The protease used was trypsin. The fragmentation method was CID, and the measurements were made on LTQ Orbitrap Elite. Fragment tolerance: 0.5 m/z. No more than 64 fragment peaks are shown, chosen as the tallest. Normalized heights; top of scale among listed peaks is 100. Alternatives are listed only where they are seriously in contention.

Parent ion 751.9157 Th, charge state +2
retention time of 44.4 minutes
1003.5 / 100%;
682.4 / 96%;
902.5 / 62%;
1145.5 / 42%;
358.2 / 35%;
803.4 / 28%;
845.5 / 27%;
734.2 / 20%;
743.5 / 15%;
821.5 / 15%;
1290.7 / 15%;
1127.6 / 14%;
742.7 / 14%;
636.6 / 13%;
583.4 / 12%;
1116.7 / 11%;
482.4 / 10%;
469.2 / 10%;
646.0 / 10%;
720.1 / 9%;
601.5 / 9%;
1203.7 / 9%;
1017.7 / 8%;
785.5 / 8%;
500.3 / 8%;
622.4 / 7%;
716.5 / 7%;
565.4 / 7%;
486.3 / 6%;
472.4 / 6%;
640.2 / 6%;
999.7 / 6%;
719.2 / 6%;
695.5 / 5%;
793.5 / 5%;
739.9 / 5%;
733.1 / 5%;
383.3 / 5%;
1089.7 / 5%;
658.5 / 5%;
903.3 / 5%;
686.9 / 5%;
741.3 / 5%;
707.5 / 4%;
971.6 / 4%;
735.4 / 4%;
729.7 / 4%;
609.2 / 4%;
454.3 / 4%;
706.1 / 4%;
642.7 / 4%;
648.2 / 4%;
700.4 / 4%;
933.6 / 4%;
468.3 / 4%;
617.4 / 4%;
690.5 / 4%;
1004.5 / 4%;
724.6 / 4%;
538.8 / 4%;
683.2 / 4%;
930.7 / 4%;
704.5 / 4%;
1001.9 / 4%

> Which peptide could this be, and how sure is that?
LVSSITGYPVQPNK
Probability correct: 99%

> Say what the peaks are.
358.2,y_3
468.3,y_4-H2O
469.2,y_4-NH3
472.4,a_5
482.4,b_5-H2O
486.3,y_4
500.3,b_5
583.4,b_6-H2O
601.5,b_6
646.0,y_12(2+)
658.5,b_7
682.4,y_6
683.2,y_6+i
695.5,y_13(2+)
793.5,a_8
803.4,b_8-H2O
821.5,b_8
845.5,y_7
902.5,y_8
903.3,y_8+i
999.7,b_10-H2O
1003.5,y_9
1004.5,y_9+i
1017.7,b_10
1116.7,y_10
1127.6,b_11-H2O
1145.5,b_11
1203.7,y_11
1290.7,y_12